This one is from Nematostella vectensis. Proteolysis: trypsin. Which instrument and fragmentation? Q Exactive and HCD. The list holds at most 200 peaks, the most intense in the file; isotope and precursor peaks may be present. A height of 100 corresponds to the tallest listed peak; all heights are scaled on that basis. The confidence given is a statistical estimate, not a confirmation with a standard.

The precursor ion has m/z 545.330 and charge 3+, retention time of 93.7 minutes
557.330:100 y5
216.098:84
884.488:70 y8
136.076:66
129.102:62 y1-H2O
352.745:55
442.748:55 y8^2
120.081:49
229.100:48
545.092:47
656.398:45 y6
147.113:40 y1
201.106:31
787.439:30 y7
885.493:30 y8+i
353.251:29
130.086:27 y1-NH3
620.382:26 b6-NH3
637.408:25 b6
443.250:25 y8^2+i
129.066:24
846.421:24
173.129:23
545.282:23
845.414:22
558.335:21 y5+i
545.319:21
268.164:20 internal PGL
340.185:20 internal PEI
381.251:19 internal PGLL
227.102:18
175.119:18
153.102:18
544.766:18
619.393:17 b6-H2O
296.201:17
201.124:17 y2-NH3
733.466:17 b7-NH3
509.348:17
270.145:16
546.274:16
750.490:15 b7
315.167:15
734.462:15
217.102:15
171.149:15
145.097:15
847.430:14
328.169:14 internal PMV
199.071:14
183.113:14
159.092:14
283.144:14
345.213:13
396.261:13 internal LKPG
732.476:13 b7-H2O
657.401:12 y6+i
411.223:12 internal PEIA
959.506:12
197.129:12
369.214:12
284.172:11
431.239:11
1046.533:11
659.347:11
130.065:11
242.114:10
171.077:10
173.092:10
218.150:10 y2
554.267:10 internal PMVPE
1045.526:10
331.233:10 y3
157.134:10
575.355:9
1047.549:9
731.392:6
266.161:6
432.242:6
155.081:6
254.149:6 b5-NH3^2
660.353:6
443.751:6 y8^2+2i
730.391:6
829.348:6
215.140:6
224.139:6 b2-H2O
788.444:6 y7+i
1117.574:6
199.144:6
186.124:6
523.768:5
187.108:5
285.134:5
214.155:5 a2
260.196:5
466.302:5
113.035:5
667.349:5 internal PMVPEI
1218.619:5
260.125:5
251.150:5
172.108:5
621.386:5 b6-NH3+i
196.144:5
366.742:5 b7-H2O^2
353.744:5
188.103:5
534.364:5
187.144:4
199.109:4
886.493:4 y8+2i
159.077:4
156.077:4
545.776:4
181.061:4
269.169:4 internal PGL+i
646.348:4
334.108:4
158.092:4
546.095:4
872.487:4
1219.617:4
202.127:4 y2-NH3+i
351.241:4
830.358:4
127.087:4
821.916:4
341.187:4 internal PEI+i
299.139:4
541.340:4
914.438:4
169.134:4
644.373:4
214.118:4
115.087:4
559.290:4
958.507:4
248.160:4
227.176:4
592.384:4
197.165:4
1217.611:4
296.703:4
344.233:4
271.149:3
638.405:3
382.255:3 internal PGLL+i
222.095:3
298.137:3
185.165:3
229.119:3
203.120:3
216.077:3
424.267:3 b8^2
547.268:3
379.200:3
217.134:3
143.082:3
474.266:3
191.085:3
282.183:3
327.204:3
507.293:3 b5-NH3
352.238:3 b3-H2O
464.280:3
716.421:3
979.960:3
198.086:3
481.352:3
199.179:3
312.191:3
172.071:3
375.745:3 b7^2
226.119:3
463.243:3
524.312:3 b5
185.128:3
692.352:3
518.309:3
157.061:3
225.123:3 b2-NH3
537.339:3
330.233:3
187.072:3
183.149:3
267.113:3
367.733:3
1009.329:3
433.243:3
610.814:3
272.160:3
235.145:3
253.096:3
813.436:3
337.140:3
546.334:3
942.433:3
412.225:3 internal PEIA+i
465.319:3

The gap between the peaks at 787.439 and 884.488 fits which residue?
The distance between the peaks is 97.049, which fits the residue mass of proline (P), 97.053.

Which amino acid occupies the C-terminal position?
K (lysine).

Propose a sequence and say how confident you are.
  QLKPGLLPMVPEIAK (prob. 99%)

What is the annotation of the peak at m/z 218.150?
m/z 218.150 represents y2, namely the last 2 residues (AK), charge 1+.

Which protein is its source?
DRBM domain-containing protein (NEMVEDRAFT_v1g212566, A7SHZ6), residues 25 to 39.

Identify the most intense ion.
That peak, m/z 557.330, is y5: the last 5 residues (PEIAK), charge 1+.

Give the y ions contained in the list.
y1, y2, y3, y5, y6, y7 and y8.